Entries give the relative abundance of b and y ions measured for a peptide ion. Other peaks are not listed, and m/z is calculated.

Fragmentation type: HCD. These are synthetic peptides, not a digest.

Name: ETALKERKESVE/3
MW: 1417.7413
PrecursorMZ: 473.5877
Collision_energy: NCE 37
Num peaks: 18
148.060 100 y(1)
231.098 5 b(2)
247.129 8 y(2)
302.135 3 b(3)
438.725 2 y(7)^2+
478.780 3 b(8)^2+
502.772 23 y(8)^2+
543.301 4 b(9)^2+
559.314 18 y(9)^2+
586.817 4 b(10)^2+
591.298 2 y(5)
594.833 25 y(10)^2+
636.351 7 b(11)^2+
645.357 10 y(11)^2+
747.400 4 y(6)
876.442 9 y(7)
1004.537 8 y(8)
1117.621 2 y(9)

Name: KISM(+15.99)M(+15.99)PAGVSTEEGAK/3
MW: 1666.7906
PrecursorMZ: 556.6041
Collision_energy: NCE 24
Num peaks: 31
238.631 1 b(4)^2+
242.186 2 b(2)
275.171 3 y(3)
312.148 36 b(5)^2+
317.656 2 y(6)^2+
360.675 19 b(6)^2+
361.172 19 y(7)^2+
396.193 24 b(7)^2+
404.214 4 y(4)
410.706 6 y(8)^2+
424.704 19 b(8)^2+
439.217 2 y(9)^2+
474.238 18 b(9)^2+
474.735 5 y(10)^2+
476.254 7 b(4)
517.754 8 b(10)^2+
523.262 13 y(11)^2+
533.257 11 y(5)
596.779 2 y(12)^2+
623.289 47 b(5)
634.304 21 y(6)
713.813 2 y(14)^2+
721.336 100 y(7)
791.379 16 b(7)
820.405 13 y(8)
848.400 35 b(8)
877.426 81 y(9)
947.469 11 b(9)
948.463 8 y(10)
1034.501 1 b(10)
1045.516 5 y(11)

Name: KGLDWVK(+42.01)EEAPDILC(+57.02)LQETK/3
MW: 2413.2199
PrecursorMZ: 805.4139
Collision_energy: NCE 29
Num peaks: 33
147.113 9 y(1)
248.160 17 y(2)
299.208 4 b(3)
377.203 13 y(3)
389.692 3 y(6)^2+
414.235 12 b(4)
435.248 17 b(7)^2+
446.234 4 y(7)^2+
499.769 15 b(8)^2+
505.262 19 y(4)
564.290 18 b(9)^2+
599.809 16 b(10)^2+
600.314 28 b(5)
608.816 95 y(10)^2+
618.346 24 y(5)
644.334 12 y(11)^2+
699.382 48 b(6)
705.849 3 b(12)^2+
762.391 4 b(13)^2+
778.376 69 y(6)
869.488 46 b(7)
891.460 63 y(7)
998.531 29 b(8)
1004.544 24 y(8)
1119.571 26 y(9)
1127.573 33 b(9)
1198.610 72 b(10)
1216.624 100 y(10)
1287.661 9 y(11)
1410.690 9 b(12)
1416.704 3 y(12)
1523.774 4 b(13)
1636.858 1 b(14)

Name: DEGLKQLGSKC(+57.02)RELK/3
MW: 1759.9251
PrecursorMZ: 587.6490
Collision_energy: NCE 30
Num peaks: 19
147.113 25 y(1)
245.077 32 b(2)
260.197 25 y(2)
302.098 36 b(3)
415.182 7 b(4)
417.237 4 y(6)^2+
460.753 7 y(7)^2+
489.263 11 y(8)^2+
545.805 11 y(9)^2+
609.835 25 y(10)^2+
671.336 11 b(6)
673.882 61 y(11)^2+
705.371 14 y(5)
730.424 14 y(12)^2+
751.375 29 b(13)^2+
758.935 100 y(13)^2+
807.917 18 b(14)^2+
823.456 4 y(14)^2+
977.520 11 y(8)

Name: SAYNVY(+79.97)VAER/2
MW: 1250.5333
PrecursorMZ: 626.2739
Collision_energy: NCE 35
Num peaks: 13
159.076 14 b(2)
175.119 40 y(1)
304.162 13 y(2)
322.140 10 b(3)
375.199 25 y(3)
408.686 6 y(6)^2+
436.183 5 b(4)
474.267 36 y(4)
535.251 4 b(5)
717.297 100 y(5)
816.365 58 y(6)
930.408 65 y(7)
1093.471 17 y(8)

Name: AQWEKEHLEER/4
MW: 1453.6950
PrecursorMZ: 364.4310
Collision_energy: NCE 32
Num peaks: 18
152.584 4 y(2)^2+
175.119 80 y(1)
200.103 7 b(2)
273.648 3 y(4)^2+
304.162 70 y(2)
342.177 47 y(5)^2+
406.698 14 y(6)^2+
419.207 2 y(9)^3+
433.204 91 y(3)
461.893 3 y(10)^3+
470.746 25 y(7)^2+
535.267 29 y(8)^2+
546.288 100 y(4)
628.307 55 y(9)^2+
683.347 46 y(5)
692.336 34 y(10)^2+
812.390 28 y(6)
940.485 3 y(7)